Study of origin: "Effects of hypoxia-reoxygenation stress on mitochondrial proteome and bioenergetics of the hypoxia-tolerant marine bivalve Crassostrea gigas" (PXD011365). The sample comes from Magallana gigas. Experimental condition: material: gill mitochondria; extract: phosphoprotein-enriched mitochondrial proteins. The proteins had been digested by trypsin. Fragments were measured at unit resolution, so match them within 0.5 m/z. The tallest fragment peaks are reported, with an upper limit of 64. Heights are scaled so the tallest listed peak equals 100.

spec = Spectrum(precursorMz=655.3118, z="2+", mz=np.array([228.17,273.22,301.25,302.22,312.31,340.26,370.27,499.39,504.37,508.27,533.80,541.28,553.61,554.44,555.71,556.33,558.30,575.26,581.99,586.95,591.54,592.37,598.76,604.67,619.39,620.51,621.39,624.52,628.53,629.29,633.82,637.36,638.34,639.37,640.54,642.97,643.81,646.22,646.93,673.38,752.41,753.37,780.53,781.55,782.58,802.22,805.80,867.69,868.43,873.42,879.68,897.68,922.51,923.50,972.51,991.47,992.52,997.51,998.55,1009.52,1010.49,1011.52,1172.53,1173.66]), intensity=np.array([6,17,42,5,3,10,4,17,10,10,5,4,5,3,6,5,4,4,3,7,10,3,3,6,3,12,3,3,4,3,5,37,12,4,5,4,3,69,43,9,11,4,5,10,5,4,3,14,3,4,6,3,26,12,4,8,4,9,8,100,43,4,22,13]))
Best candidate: HYSGLDEAVYR
Assignment confidence: 99%
Other candidates: none
Mods: none | Calculated mass: 1308.6099 Da | Precursor mass error: -0.6 ppm | Precursor neutral mass: 1308.609 Da | Order not fixed by the main ion series: G4-L5, Y10-R11
Fragment ions: 1009.52 -> y9, 646.22 -> prec-H2O++, 1010.49 -> y9 iso1, 301.25 -> b2, 637.36 -> y5, 922.51 -> y8, 1172.53 -> y10, 273.22 -> a2, 1173.66 -> y10 iso1, 638.34 -> y5 iso1, 923.50 -> y8 iso1, 752.41 -> y6, 508.27 -> y4, 673.38 -> b6, 991.47 -> y9-H2O, 586.95 -> y10++, 873.42 -> b8, 972.51 -> b9, 558.30 -> b5, 753.37 -> y6 iso1, 370.27 -> b3-H2O, 619.39 -> y5-H2O